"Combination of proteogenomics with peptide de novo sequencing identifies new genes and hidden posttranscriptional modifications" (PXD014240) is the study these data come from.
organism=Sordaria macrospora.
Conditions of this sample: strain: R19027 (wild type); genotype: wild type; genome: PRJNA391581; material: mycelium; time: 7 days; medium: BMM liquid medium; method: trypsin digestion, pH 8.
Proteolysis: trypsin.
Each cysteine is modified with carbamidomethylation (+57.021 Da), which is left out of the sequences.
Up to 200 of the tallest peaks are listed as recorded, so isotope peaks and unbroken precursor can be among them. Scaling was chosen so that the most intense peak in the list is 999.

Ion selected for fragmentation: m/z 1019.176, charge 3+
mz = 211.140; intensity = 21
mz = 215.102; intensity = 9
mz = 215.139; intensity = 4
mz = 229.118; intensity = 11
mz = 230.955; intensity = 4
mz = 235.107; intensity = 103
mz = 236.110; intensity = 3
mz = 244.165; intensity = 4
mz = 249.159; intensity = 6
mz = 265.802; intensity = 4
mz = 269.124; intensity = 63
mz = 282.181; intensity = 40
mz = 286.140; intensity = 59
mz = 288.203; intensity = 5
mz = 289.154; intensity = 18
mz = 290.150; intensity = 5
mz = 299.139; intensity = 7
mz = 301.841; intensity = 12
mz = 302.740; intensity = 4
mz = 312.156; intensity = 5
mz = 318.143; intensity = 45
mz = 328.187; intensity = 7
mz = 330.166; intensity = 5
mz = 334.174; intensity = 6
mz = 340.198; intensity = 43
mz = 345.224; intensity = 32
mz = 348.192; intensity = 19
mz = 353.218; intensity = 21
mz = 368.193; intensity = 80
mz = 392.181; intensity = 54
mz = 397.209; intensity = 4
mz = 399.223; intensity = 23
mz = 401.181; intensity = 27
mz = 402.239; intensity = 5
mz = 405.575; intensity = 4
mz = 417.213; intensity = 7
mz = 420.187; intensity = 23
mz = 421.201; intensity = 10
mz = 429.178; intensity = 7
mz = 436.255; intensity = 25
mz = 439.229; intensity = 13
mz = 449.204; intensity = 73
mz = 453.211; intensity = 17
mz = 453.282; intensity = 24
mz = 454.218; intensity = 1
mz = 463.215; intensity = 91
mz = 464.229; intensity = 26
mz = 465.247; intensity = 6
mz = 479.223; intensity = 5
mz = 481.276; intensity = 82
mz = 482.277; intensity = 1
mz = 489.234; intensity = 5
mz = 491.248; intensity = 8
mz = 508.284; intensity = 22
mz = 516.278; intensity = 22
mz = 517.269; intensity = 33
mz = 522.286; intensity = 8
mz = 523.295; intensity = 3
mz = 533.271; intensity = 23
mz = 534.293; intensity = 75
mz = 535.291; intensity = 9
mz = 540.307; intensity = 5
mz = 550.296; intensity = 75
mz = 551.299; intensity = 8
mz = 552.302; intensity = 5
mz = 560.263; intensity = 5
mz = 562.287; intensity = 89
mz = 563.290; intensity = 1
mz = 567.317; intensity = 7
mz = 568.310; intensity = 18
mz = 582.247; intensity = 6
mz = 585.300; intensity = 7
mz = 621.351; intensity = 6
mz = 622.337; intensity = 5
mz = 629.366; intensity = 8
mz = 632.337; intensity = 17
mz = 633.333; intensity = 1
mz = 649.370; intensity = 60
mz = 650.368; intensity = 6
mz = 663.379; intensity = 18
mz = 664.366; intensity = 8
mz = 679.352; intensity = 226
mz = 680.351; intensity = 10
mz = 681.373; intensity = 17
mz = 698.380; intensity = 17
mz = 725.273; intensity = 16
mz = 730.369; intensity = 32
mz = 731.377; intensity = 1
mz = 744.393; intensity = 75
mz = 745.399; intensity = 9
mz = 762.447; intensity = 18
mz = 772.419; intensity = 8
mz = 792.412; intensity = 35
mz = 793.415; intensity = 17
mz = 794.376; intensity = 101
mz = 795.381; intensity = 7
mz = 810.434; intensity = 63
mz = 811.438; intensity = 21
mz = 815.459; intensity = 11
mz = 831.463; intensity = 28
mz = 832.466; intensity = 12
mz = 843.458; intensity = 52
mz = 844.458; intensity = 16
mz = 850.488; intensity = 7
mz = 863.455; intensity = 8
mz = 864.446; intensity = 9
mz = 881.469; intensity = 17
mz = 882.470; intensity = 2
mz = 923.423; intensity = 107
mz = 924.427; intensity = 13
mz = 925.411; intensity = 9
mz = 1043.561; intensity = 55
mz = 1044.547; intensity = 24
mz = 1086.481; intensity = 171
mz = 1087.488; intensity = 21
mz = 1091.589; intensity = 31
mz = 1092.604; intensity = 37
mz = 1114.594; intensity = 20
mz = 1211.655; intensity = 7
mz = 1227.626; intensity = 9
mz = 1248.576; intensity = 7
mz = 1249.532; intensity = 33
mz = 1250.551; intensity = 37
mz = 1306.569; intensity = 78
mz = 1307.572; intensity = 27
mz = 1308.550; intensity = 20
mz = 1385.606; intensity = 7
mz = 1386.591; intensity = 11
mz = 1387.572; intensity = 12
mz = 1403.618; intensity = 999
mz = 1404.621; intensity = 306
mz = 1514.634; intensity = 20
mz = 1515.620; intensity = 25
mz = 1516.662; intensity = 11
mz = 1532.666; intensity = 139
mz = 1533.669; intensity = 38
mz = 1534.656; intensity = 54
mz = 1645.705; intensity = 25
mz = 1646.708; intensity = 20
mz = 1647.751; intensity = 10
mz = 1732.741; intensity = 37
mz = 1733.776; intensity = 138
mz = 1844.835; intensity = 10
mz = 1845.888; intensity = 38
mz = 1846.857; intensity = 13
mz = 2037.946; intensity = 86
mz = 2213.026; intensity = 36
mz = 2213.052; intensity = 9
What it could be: {"AYIDVPLAPGNVLSIEPGYYEDGNYGIR": "99%"}
Modifications: none
Molecular formula: C140H207N33O44
Protein: Probable Xaa-Pro aminopeptidase P (SMACR_08089, A0A8S8ZKU6)
Residues whose order the peaks leave open: A1-Y2, P6-L7, P9-V12, L13-I15, I27-R28
What each peak is:
215.102 → internal DV
229.118 → internal ID
235.107 → b2
236.110 → b2 13C
269.124 → internal PGN
282.181 → internal PLA
288.203 → y2
312.156 → internal DVP
318.143 → internal PGY
328.187 → internal IDV
330.166 → internal SIE
334.174 → internal YGI
345.224 → y3
348.192 → b3
368.193 → internal PGNV
392.181 → internal YID
397.209 → internal IEPG
436.255 → internal PLAPG
453.211 → y8-H2O²⁺
463.215 → b4
481.276 → internal PGNVL
482.277 → internal PGNVL 13C
491.248 → internal YIDV
508.284 → y4
534.293 → a5
550.296 → internal PLAPGN
551.299 → internal PLAPGN 13C
552.302 → internal PLAPGN 13C2
562.287 → b5
563.290 → b5 13C
568.310 → internal PGNVLS
622.337 → y5
679.352 → y6
680.351 → y6 13C
725.273 → internal PGYYED
772.419 → b7
794.376 → y7
795.381 → y7 13C
815.459 → a8
843.458 → b8
844.458 → b8 13C
923.423 → y8
924.427 → y8 13C
1086.481 → y9
1087.488 → y9 13C
1249.532 → y10
1306.569 → y11
1307.572 → y11 13C
1385.606 → y12-H2O
1386.591 → y12-NH3
1403.618 → y12
1404.621 → y12 13C
1514.634 → y13-H2O
1515.620 → y13-NH3
1532.666 → y13
1533.669 → y13 13C
1845.888 → y16
2213.026 → y20